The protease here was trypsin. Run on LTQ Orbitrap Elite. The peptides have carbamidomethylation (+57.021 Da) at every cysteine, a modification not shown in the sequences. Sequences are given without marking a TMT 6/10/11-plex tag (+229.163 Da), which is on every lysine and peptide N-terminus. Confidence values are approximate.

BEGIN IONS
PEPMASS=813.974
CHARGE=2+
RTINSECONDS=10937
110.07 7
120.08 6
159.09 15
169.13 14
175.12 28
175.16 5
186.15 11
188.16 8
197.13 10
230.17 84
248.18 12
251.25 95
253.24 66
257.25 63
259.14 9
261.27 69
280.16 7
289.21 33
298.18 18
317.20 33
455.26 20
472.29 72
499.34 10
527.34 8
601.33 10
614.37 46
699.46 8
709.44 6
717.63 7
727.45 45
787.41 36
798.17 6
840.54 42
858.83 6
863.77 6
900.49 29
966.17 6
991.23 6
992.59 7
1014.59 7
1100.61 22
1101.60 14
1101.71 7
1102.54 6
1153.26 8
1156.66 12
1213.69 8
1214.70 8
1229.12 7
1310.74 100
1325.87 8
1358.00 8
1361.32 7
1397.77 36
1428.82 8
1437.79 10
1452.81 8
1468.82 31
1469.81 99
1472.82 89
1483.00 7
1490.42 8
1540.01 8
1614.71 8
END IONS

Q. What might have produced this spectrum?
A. SPLSIIWEPVTR
How sure: 0.99

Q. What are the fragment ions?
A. 159.09 immonium W; 175.12 y1; 230.17 cleaved tag; 259.14 y2-NH3; 280.16 internal-PLS-H2O; 289.21 a1; 298.18 internal-PLS; 317.20 b1; 455.26 y4-NH3; 472.29 y4; 499.34 a3; 527.34 b3; 601.33 y5; 614.37 b4; 699.46 a5; 709.44 b5-H2O; 727.45 b5; 787.41 y6; 840.54 b6; 900.49 y7; 1100.61 y9; 1213.69 y10; 1214.70 y10 M+1; 1310.74 y11

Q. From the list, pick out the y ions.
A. y1, y4, y5, y6, y7, y9, y10 and y11.

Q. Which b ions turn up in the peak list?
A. b1, b3, b4, b5 and b6.

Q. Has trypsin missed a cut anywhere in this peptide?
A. None present.

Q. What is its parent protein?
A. Glutathione peroxidase (F1DRM2), residues 144 to 155; it is shared, with other genes numbering 1.